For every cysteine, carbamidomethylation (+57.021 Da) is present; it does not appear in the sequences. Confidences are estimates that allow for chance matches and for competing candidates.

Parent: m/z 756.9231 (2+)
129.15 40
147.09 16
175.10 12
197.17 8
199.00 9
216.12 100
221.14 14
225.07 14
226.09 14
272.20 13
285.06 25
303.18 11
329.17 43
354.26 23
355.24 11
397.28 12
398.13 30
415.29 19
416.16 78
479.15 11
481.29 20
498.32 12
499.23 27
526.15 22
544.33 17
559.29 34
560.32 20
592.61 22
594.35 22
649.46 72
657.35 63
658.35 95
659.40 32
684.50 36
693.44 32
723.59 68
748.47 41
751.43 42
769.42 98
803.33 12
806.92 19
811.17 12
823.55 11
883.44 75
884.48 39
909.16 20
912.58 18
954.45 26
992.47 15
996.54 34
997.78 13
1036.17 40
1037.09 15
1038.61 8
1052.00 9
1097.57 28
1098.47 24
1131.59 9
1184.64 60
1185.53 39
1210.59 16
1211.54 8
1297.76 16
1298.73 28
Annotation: 129.15 [y1-H2O], 147.09 [y1], 199.00 [b2-NH3], 216.12 [b2], 329.17 [b3], 398.13 [b4-H2O], 416.16 [b4 or y4], 499.23 [b5-H2O], 544.33 [y5], 649.46 [y13(2+)], 769.42 [y8], 883.44 [y9], 884.48 [y9 M+1], 912.58 [b9], 996.54 [y10], 1097.57 [y11 or b11], 1184.64 [y12], 1185.53 [y12 M+1], 1297.76 [y13]
Assignment: SQLSTINPAGKPTAK, probability 0.99
Mods: none; Intensity explained: 45%; Backbone bonds with an ion: 8 of 14; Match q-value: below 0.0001; Protein: Band 4.1-like protein 4A (Epb41l4a, P52963); Organism: Mus musculus; Measured neutral mass: 1511.832 Da

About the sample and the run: Sample organism: Mus musculus. Experimental condition: strain: Swiss; material: brain synaptic membrane fraction; time: postnatal day 15; extract: immunoprecipitation, on-bead tryptic digest. The proteins had been digested by trypsin. The measurements used Orbitrap Fusion Lumos as the mass spectrometer and HCD for fragmentation. Fragment m/z values are accurate only to about 0.5.